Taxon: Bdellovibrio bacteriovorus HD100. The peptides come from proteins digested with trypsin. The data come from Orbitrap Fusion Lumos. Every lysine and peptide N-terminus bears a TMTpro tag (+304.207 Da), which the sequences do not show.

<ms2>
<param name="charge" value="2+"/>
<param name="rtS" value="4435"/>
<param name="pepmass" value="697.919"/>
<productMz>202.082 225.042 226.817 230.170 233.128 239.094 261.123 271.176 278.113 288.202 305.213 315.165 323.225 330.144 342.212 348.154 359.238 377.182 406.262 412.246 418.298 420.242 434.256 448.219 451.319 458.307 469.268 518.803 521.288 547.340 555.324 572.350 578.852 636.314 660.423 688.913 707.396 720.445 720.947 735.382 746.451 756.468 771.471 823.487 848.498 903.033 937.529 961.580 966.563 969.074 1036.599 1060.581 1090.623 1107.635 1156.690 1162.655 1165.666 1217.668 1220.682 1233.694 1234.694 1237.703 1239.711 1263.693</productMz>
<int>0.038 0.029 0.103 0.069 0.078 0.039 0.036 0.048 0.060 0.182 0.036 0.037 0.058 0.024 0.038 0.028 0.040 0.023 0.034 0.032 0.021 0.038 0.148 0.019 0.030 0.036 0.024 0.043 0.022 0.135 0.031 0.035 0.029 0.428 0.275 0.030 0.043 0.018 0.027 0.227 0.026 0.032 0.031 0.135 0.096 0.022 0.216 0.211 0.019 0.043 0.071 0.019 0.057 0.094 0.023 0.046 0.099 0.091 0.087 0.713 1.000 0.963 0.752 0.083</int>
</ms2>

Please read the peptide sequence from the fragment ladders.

Neutral mass 1393.823 Da (precursor m/z 697.919, 2+).

Reading from the C-terminal end, the y series starts at water plus a proton (19.018):
y2 288.202: +269.184 = a gap, perhaps L/I + R
y3 359.238: +71.036 = A
y4 458.307: +99.069 = V
y5 572.350: +114.043 = N
y7 848.498: +276.148 = a gap, perhaps L/I + Y
y8 961.580: +113.082 = L/I
From the last y ion up to MH+: 433.25 = E with the terminal +304.21

The b series goes from the N-terminus, and its starting value is a proton (1.007):
b1 434.256: +433.249 = E with the terminal +304.21
b2 547.340: +113.084 = L/I
b3 660.423: +113.083 = L/I
b4 823.487: +163.064 = Y
b5 937.529: +114.042 = N
b6 1036.599: +99.070 = V
b7 1107.635: +71.036 = A
Subtract the last b ion from the whole peptide (MH+, less water): 269.19 = a gap, perhaps L/I + R

Together the steps give ELLYNVA[269.184], with each open stretch written as its mass. L stands for leucine or isoleucine, which have the same mass.

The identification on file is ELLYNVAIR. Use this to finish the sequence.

- IR: calculated 269.185, observed 269.184
Whole peptide: calculated 1393.825 Da, measured 1393.823.

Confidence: secure
Fragment matches: 271.176 is y(2)-NH3; 288.202 is y(2); 305.213 is cleaved tag; 342.212 is y(3)-NH3; 359.238 is y(3); 377.182 is int. YNV; 406.262 is a(1); 434.256 is b(1); 448.219 is int. YNVA; 458.307 is y(4); 547.340 is b(2); 555.324 is y(5)-NH3; 572.350 is y(5); 660.423 is b(3); 688.913 is precursor-H2O(2+); 823.487 is b(4); 848.498 is y(7); 937.529 is b(5); 961.580 is y(8); 1036.599 is b(6); 1107.635 is b(7)